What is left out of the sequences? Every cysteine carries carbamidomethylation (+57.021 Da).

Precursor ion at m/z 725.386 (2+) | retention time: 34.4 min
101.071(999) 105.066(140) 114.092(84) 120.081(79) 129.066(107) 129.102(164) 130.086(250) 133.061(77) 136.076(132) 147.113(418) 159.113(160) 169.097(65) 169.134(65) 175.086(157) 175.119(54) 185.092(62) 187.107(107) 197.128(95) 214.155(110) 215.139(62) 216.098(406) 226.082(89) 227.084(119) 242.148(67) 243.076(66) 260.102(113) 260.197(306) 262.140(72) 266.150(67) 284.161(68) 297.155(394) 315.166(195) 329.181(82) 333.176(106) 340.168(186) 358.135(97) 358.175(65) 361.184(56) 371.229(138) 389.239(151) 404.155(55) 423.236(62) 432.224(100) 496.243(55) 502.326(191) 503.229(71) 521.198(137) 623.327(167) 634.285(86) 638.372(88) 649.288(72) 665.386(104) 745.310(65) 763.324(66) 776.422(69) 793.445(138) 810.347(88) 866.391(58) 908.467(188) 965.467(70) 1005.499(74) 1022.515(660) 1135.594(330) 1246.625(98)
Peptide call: VSQINDQYIEIK
Probability correct: 0.99
Modifications: none
Theoretical neutral mass: 1448.7511 Da
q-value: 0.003
Precursor neutral mass: 1448.757 Da
Residues whose order the peaks leave open: V1-S2
Peaks accounted for:
101.071(999)(Imm-Q) 105.066(140)(n/a) 114.092(84)(n/a) 120.081(79)(n/a) 129.066(107)(n/a) 129.102(164)(y1-18) 130.086(250)(y1-17) 133.061(77)(n/a) 136.076(132)(Imm-Y) 147.113(418)(y1) 159.113(160)(a2) 169.097(65)(b2-18) 169.134(65)(n/a) 175.086(157)(n/a) 175.119(54)(n/a) 185.092(62)(n/a) 187.107(107)(b2) 197.128(95)(n/a) 214.155(110)(int. QI-28) 215.139(62)(n/a) 216.098(406)(int. SQ) 226.082(89)(n/a) 227.084(119)(n/a) 242.148(67)(int. QI) 243.076(66)(n/a) 260.102(113)(n/a) 260.197(306)(y2) 262.140(72)(n/a) 266.150(67)(n/a) 284.161(68)(n/a) 297.155(394)(b3-18) 315.166(195)(b3) 329.181(82)(int. SQI) 333.176(106)(n/a) 340.168(186)(n/a) 358.135(97)(int. NDQ) 358.175(65)(n/a) 361.184(56)(n/a) 371.229(138)(y3-18) 389.239(151)(y3) 404.155(55)(n/a) 423.236(62)(n/a) 432.224(100)(n/a) 496.243(55)(n/a) 502.326(191)(y4) 503.229(71)(n/a) 521.198(137)(int. NDQY) 623.327(167)(y10-18^2+) 634.285(86)(n/a) 638.372(88)(n/a) 649.288(72)(n/a) 665.386(104)(y5) 745.310(65)(n/a) 763.324(66)(n/a) 776.422(69)(y6-17) 793.445(138)(y6) 810.347(88)(n/a) 866.391(58)(n/a) 908.467(188)(y7) 965.467(70)(n/a) 1005.499(74)(n/a) 1022.515(660)(y8) 1135.594(330)(y9) 1246.625(98)(y10-17)

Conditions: Digestion enzyme: trypsin. Spectra from Q Exactive HF, fragmentation method HCD.